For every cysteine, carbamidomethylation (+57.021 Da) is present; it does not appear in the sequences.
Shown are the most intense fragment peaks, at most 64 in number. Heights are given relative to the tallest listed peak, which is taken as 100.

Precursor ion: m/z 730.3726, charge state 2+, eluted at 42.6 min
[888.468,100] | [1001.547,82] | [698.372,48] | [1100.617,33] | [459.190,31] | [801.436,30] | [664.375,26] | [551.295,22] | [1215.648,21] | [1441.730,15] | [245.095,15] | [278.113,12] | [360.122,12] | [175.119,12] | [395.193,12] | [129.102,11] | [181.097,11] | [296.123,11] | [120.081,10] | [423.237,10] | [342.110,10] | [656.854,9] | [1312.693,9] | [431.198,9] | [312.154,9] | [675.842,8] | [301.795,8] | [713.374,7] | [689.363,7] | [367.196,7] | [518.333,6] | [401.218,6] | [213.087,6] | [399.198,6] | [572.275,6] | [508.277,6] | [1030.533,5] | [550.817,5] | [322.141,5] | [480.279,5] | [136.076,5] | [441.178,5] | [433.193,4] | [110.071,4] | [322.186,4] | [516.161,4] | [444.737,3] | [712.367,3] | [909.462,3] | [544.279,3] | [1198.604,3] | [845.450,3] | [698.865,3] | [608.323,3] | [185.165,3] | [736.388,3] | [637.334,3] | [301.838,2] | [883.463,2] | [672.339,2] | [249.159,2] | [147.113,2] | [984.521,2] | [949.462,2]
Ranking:
#1 M[Oxidation]PDVISHIQTFR | very high
Theoretical neutral mass: 1458.7289 Da | Intensity explained: 81% | Source protein: Arp2/3 complex 34 kDa subunit (SMACR_00432, A0A8S8ZUI1) | Order not fixed by the main ion series: none
Fragment ions:
175.12 → y1
322.19 → y2
423.24 → y3
551.30 → y4
664.38 → y5
801.44 → y6
401.22 → y6^2
888.47 → y7
444.74 → y7^2
1001.55 → y8
1100.62 → y9
550.82 → y9^2
1215.65 → y10
608.32 → y10^2
1312.69 → y11
656.85 → y11^2
245.10 → b2
360.12 → b3
459.19 → b4
572.28 → b5
909.46 → b8
984.52 → y8-NH3
1198.60 → y10-NH3
181.10 → b2-CH4SO
296.12 → b3-CH4SO
342.11 → b3-H2O
395.19 → b4-CH4SO
441.18 → b4-H2O
508.28 → b5-CH4SO
845.45 → b8-CH4SO
431.20 → a4
544.28 → a5
698.37 → p-CH4SO^2
213.09 → internal-PD
312.15 → internal-PDV
110.07 → Imm-H
120.08 → Imm-F

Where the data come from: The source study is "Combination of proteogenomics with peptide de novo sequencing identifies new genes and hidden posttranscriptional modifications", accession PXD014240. In terms of species, the sample is from Sordaria macrospora. For digestion, trypsin was used.